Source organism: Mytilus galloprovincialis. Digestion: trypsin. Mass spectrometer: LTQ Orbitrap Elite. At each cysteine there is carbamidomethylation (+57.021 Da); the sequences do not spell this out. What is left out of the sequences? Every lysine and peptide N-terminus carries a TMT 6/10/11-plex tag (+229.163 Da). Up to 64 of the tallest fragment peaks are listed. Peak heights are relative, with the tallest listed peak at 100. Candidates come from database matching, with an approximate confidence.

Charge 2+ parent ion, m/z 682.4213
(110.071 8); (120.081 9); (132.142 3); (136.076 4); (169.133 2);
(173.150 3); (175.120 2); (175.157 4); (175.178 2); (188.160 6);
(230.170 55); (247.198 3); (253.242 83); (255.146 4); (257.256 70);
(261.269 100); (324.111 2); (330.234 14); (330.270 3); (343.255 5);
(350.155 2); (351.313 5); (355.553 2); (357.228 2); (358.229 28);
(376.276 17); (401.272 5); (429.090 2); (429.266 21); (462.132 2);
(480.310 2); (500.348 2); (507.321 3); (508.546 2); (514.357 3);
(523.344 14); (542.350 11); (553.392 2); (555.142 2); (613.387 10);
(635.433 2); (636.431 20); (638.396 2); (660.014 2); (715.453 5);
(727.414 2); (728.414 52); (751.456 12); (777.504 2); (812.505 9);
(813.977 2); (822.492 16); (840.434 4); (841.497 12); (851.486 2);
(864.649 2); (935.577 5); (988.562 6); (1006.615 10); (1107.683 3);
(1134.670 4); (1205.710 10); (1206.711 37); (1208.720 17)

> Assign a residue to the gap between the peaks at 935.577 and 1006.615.
The match is alanine (A): gap 71.038, residue mass 71.037.

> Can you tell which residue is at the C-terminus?
Residue: lysine (K).

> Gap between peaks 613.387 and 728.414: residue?
Delta = 115.027; match: aspartate (D) (residue mass 115.027).

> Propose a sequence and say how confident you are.
1) QALADLFK (prob. 0.99)

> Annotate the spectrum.
120.08 -> F immonium, 230.17 -> cleaved tag, 330.23 -> a1, 358.23 -> b1, 376.28 -> y1, 401.27 -> a2, 429.27 -> b2, 514.36 -> a3, 523.34 -> y2, 542.35 -> b3, 613.39 -> b4, 636.43 -> y3, 728.41 -> b5, 751.46 -> y4, 822.49 -> y5, 841.50 -> b6, 935.58 -> y6, 988.56 -> b7, 1006.62 -> y7

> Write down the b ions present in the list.
b1, b2, b3, b4, b5, b6 and b7.

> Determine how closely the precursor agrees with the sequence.
By calculation the m/z is 682.4211, which means an error of +0.3 ppm.

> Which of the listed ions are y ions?
y1, y2, y3, y4, y5, y6 and y7.

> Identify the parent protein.
UDP-glucose 4-epimerase (MGAL_10B002216, A0A8B6EYS4), residues 94 to 101.